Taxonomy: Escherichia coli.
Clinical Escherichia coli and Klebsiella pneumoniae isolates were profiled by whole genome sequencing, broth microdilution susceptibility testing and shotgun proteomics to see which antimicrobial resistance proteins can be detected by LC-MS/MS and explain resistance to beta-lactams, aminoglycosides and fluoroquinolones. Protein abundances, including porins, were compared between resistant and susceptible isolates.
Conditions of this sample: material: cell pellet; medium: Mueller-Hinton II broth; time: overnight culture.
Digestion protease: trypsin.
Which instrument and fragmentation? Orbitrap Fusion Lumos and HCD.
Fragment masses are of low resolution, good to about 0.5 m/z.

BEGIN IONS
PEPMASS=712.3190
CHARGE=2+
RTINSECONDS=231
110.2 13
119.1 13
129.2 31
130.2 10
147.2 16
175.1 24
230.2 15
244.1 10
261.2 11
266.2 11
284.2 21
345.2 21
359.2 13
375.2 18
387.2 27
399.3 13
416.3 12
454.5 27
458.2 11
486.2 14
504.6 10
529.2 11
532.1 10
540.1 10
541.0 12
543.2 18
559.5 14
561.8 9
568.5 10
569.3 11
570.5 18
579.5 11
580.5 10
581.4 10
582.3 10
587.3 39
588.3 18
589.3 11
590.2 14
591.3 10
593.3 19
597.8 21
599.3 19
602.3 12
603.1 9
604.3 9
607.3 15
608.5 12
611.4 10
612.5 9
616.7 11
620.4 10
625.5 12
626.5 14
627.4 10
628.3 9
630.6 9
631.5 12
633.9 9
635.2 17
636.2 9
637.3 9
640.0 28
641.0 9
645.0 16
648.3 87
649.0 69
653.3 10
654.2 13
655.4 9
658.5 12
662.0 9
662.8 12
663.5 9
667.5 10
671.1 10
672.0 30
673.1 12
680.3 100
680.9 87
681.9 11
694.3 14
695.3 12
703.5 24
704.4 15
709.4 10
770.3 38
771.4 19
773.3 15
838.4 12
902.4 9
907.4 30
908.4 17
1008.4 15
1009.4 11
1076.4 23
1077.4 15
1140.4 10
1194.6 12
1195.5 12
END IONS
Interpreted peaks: y1 +K = 147.2, y2 +N = 261.2, y4 +GG = 375.2, y6 +AM[Oxidation] = 593.3, b3 +RDD = 387.2, b4 +V = 486.2, b5 +T = 587.3, b8 +PM[Oxidation]A = 902.4, b5-H2O = 569.3, a1 = 129.2, a3 = 359.2, a4 = 458.2, a2 or y2-NH3 = 244.1, prec-H2O²⁺ = 703.5, b5 iso1 = 588.3
Match: RDDVTPM[Oxidation]AM[Oxidation]GGNK
Probability: 90%
PTMs: oxidation on M7 and oxidation on M9 | Molecular formula: C55H94N18O22S2 | Precursor mass error: +0.2 ppm | Share of listed intensity explained: 16% | Cleavages seen: 8 of 12 | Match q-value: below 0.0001 | Source protein: D-cysteine desulfhydrase (dcyD, Q8XBC7) | Neutral mass: 1422.623 Da